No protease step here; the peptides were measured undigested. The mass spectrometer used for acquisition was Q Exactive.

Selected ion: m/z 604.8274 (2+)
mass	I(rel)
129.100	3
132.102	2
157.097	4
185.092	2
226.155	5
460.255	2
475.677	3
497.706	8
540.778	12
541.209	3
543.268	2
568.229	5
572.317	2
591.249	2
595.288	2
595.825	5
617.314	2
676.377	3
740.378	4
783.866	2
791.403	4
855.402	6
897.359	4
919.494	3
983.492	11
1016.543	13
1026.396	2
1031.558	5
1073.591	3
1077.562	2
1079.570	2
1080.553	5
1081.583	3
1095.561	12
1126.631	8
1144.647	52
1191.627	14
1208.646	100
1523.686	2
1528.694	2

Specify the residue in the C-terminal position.
L/I, that is, leucine or isoleucine.

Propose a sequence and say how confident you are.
{"KPKDM(ox)GFTRL": 0.99}

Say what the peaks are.
132.102,y1
226.155,b2
540.778,y9²⁺
595.825,precursor-H2O²⁺
676.377,y6-CH4SO
740.378,y6
791.403,y7-CH4SO
855.402,y7
919.494,y8-CH4SO
983.492,y8
1077.562,b9
1080.553,y9
1208.646,precursor

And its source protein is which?
Calcium uptake protein 1, mitochondrial (MICU1, Q9BPX6), residues 447 to 456.